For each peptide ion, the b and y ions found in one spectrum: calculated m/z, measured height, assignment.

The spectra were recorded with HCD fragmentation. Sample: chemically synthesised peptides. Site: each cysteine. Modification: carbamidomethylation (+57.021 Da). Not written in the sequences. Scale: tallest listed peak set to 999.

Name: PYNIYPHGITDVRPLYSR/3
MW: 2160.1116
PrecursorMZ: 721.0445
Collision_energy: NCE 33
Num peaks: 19
175.119 60 y(1)
261.123 190 b(2)
375.166 529 b(3)
445.764 579 y(7)++
488.250 120 b(4)
553.801 10 y(9)++
635.351 120 y(5)
638.854 90 y(11)++
651.314 30 b(5)
707.383 130 y(12)++
755.910 999 y(13)++
837.442 450 y(14)++
890.521 160 y(7)
893.984 140 y(15)++
951.005 220 y(16)++
1032.537 90 y(17)++
1106.595 10 y(9)
1271.605 30 b(11)
1276.701 20 y(11)

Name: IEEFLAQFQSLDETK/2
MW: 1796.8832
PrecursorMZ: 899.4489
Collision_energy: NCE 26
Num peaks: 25
147.113 80 y(1)
243.134 350 b(2)
248.160 110 y(2)
372.177 260 b(3)
377.203 50 y(3)
492.230 260 y(4)
519.245 320 b(4)
605.314 60 y(5)
632.329 160 b(5)
640.330 50 y(11)++
692.346 260 y(6)
703.366 130 b(6)
713.864 50 y(12)++
778.386 80 y(13)++
820.405 120 y(7)
831.425 140 b(7)
967.473 559 y(8)
978.493 70 b(8)
1095.532 430 y(9)
1106.552 40 b(9)
1166.569 999 y(10)
1193.584 40 b(10)
1279.653 330 y(11)
1426.721 250 y(12)
1555.764 190 y(13)

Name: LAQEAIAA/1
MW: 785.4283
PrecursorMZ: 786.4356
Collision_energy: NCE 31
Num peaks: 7
161.092 30 y(2)
185.128 250 b(2)
313.187 390 b(3)
442.230 470 b(4)
513.267 999 b(5)
626.351 200 b(6)
697.388 60 b(7)

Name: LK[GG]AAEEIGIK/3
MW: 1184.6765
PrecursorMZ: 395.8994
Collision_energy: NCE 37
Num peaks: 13
147.113 999 y(1)
260.197 270 y(2)
314.177 70 b(5)++
317.218 649 y(3)
356.229 80 b(2)
427.266 110 b(3)
430.302 210 y(4)
498.303 60 b(4)
559.345 110 y(5)
627.346 30 b(5)
688.388 60 y(6)
759.425 70 y(7)
830.462 40 y(8)

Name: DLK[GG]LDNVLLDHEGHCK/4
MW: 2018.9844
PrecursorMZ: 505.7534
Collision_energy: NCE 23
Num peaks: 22
147.113 10 y(1)
229.118 100 b(2)
350.187 20 b(5)++
370.178 60 y(9)+++
384.166 40 y(6)++
403.201 20 y(10)+++
407.209 40 b(6)++
441.680 60 y(7)++
456.743 60 b(7)++
471.256 100 b(3)
498.222 390 y(8)++
517.252 30 y(13)+++
554.764 999 y(9)++
584.340 20 b(4)
597.965 290 y(14)+++
604.298 90 y(10)++
661.320 90 y(11)++
699.367 40 b(5)
718.833 40 y(12)++
775.375 20 y(13)++
813.410 150 b(6)
912.479 60 b(7)

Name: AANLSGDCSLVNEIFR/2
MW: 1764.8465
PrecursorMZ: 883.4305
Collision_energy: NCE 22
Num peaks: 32
143.081 30 b(2)
175.119 200 y(1)
257.124 609 b(3)
322.187 400 y(2)
370.208 480 b(4)
435.271 220 y(3)
457.241 410 b(5)
514.262 50 b(6)
564.314 180 y(4)
629.289 180 b(7)
678.357 749 y(5)
698.830 100 y(12)++
755.372 260 y(13)++
777.425 420 y(6)
789.320 90 b(8)
812.393 410 y(14)++
847.912 40 y(15)++
876.352 80 b(9)
890.509 190 y(7)
977.541 290 y(8)
989.436 140 b(10)
1088.504 240 b(11)
1137.572 310 y(9)
1202.547 50 b(12)
1252.599 210 y(10)
1309.620 859 y(11)
1331.590 90 b(13)
1396.653 999 y(12)
1444.674 90 b(14)
1509.737 80 y(13)
1591.742 50 b(15)
1623.780 10 y(14)

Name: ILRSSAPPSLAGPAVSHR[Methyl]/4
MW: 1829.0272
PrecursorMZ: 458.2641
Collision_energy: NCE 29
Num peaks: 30
189.135 100 y(1)
195.115 10 y(5)+++
207.116 10 y(3)++
256.651 40 y(4)++
314.692 20 b(6)++
326.194 50 y(2)
340.696 200 y(6)++
363.219 130 b(7)++
369.206 260 y(7)++
383.277 20 b(3)
401.560 260 y(12)+++
404.725 140 y(8)++
411.745 10 b(8)++
413.226 330 y(3)
455.261 10 b(9)++
461.267 70 y(9)++
504.783 70 y(10)++
511.803 10 b(10)++
512.294 180 y(4)
553.309 300 y(11)++
557.341 60 b(5)
583.331 120 y(5)
601.836 110 y(12)++
628.378 999 b(6)
680.384 190 y(6)
737.405 280 y(7)
808.442 190 y(8)
909.515 20 b(9)
921.526 50 y(9)
1008.559 20 y(10)

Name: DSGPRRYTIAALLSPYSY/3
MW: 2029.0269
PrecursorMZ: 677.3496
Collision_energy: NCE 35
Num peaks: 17
182.081 619 y(1)
269.113 509 y(2)
432.177 20 y(3)
467.230 10 b(8)++
529.229 90 y(4)
559.291 30 b(10)++
594.810 200 b(11)++
616.261 20 y(5)
651.352 490 b(12)++
669.343 10 b(6)
707.894 480 b(13)++
751.410 999 b(14)++
759.404 20 y(13)++
799.936 100 b(15)++
832.406 10 b(7)
881.468 400 b(16)++
924.984 140 b(17)++

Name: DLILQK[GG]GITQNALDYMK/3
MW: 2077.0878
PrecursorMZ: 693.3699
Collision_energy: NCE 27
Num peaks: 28
147.113 140 y(1)
229.118 999 b(2)
278.153 80 y(2)
342.202 659 b(3)
413.245 130 b(6)++
441.217 170 y(3)
455.286 140 b(4)
542.261 120 y(9)++
548.822 20 b(9)++
556.244 200 y(4)
583.345 40 b(5)
669.328 290 y(5)
705.391 40 b(12)++
740.365 250 y(6)
748.382 430 y(12)++
812.412 400 y(13)++
825.483 50 b(6)
854.408 470 y(7)
868.954 689 y(14)++
882.504 60 b(7)
900.978 40 b(15)++
925.496 270 y(15)++
982.466 160 y(8)
995.588 60 b(8)
1083.514 420 y(9)
1196.598 40 y(10)
1253.620 230 y(11)
1495.757 60 y(12)

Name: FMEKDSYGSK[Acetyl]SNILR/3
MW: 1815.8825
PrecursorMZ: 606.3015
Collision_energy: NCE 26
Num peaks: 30
175.119 120 y(1)
279.116 130 b(2)
288.203 140 y(2)
301.685 20 y(5)++
386.737 190 y(6)++
401.287 90 y(3)
408.159 20 b(3)
430.253 120 y(7)++
458.764 100 y(8)++
515.330 290 y(4)
540.296 40 y(9)++
583.812 10 y(10)++
602.362 999 y(5)
608.271 20 b(10)++
651.281 40 b(5)
651.787 20 b(11)++
705.373 90 y(12)++
738.313 80 b(6)
765.351 30 b(13)++
769.894 599 y(13)++
772.468 230 y(6)
835.414 320 y(14)++
859.500 130 y(7)
901.376 120 b(7)
916.521 210 y(8)
958.398 150 b(8)
1045.430 110 b(9)
1166.616 30 y(10)
1215.535 10 b(10)
1281.643 40 y(11)

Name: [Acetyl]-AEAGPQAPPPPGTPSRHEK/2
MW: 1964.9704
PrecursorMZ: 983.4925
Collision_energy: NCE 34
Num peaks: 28
243.098 200 b(2)
276.155 10 y(2)
314.135 390 b(3)
371.156 709 b(4)
413.214 40 y(3)
468.209 30 b(5)
504.765 70 y(9)++
553.291 380 y(10)++
569.315 20 y(4)
596.267 170 b(6)
601.817 290 y(11)++
650.344 599 y(12)++
667.305 360 b(7)
685.862 30 y(13)++
753.400 150 y(6)
764.357 10 b(8)
798.418 50 y(15)++
826.929 30 y(16)++
854.448 20 y(7)
862.447 20 y(17)++
911.469 30 y(8)
1008.522 140 y(9)
1105.575 250 y(10)
1202.628 340 y(11)
1299.680 999 y(12)
1370.718 90 y(13)
1595.829 20 y(15)
1652.850 10 y(16)